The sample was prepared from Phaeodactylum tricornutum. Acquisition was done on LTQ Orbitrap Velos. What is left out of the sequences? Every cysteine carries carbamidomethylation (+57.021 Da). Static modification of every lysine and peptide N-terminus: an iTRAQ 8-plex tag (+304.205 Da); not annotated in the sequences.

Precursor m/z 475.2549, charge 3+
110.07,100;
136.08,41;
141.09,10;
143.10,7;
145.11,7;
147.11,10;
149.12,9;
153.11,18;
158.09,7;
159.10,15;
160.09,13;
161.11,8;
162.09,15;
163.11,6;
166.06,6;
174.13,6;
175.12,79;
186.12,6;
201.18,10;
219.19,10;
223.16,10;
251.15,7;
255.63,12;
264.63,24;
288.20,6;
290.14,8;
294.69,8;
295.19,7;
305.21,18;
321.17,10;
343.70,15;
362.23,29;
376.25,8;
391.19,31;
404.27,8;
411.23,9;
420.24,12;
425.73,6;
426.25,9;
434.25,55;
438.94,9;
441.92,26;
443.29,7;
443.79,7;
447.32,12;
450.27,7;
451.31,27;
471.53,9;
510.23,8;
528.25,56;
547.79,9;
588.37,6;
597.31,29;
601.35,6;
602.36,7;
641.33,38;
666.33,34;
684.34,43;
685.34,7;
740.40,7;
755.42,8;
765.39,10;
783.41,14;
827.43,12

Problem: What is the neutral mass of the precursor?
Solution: (m/z − 1.00728) × 3 = 1422.743 Da.

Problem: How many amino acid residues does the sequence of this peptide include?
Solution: 9 residues.

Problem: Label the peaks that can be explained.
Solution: {"175.12": "y1 +R", "290.14": "y2 +D", "391.19": "y3 +T", "528.25": "y4 +H", "264.63": "y4++", "641.33": "y5 +I", "321.17": "y5++", "740.40": "y6 +V", "827.43": "y7 +S", "434.25": "b1 +E", "597.31": "b2 +Y", "684.34": "b3 +S", "783.41": "b4 +V", "158.09": "y1-NH3", "510.23": "y4-H2O", "255.63": "y4-H2O++", "666.33": "b3-H2O", "765.39": "b4-H2O", "755.42": "a4", "223.16": "internal IH-CO", "251.15": "internal IH", "110.07": "imm(H)", "136.08": "imm(Y)", "305.21": "cleaved tag", "685.34": "b3 13C"}

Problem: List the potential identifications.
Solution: EYSVIHTDR
Confidence: very strong